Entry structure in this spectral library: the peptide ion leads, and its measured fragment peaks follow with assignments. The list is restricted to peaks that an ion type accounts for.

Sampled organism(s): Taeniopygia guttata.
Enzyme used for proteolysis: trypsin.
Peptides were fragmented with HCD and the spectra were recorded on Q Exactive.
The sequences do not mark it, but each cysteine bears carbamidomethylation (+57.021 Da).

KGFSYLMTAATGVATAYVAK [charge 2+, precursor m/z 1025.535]
147.113,618 "y1"
171.113,132 "internal-VA"
200.138,245 "y2-18"
218.150,999 "y2"
235.106,167 "internal-FS"
317.218,643 "y3"
333.193,221 "b3"
402.213,151 "b4-18"
420.226,195 "b4"
480.281,615 "y4"
551.324,292 "y5"
555.291,183 "a5"
565.276,251 "b5-18"
583.287,422 "b5"
605.801,265 "b12-18^2"
606.300,267 "b12-17^2"
652.369,317 "y6"
655.335,137 "b13-18^2"
664.340,423 "b13^2"
668.376,302 "a6"
678.367,165 "b6-18"
696.371,627 "b6"
723.404,464 "y7"
741.376,351 "b15-18^2"
750.382,130 "b15^2"
776.896,259 "b16-18^2"
777.393,275 "b16-17^2"
827.411,583 "b7"
879.491,372 "y9"
910.447,142 "b8-18"
928.460,321 "b8"
980.541,411 "y10"
999.499,414 "b9"
1016.532,242 "prec-18^2"
1051.582,590 "y11"
1070.537,418 "b10"
1122.619,529 "y12"
1171.577,330 "b11"
1223.661,809 "y13"
1228.602,359 "b12"
1327.668,306 "b13"
1354.701,726 "y14"
1398.719,190 "b14"
1467.781,438 "y15"
1570.800,216 "b16"
1717.865,141 "y17"
1733.860,142 "b17"
1734.859,186 "b17 isotope"
1832.931,147 "b18"
Conf.: firm, 99%

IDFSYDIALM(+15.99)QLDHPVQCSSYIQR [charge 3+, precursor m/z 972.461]
201.123,325 "a2"
207.113,89 "internal-FS-28"
223.108,46 "internal-SY-28"
229.118,498 "b2"
235.106,276 "internal-FS"
251.102,50 "internal-SY"
263.103,52 "internal-DF"
300.155,431 "internal-DIA"
303.177,129 "y2"
332.123,151 "internal-DFS-18"
350.134,137 "internal-DFS"
366.129,154 "internal-SYD"
376.186,135 "b3"
392.182,52 "internal-YDI"
413.238,122 "internal-DIAL"
416.262,48 "y3"
445.208,146 "b4-18"
463.219,136 "b4"
479.214,43 "internal-SYDI"
504.210,41 "internal-M(+15.99)QLD"
513.199,195 "internal-DFSY"
579.322,40 "y4"
608.271,52 "b5-18"
723.308,39 "b6-18"
741.307,112 "b6"
753.396,76 "y6"
913.417,131 "y7"
939.439,47 "y15^2"
995.977,42 "y16^2"
999.490,135 "y17-64^2"
1031.498,158 "y17^2"
1041.477,155 "y8"
1088.033,44 "y18^2"
1113.556,68 "y19-64^2"
1145.540,84 "y19^2"
1237.601,999 "y10"
1270.597,96 "y21^2"
1374.651,365 "y11"
1730.823,47 "y14"
Conf.: firm, 99%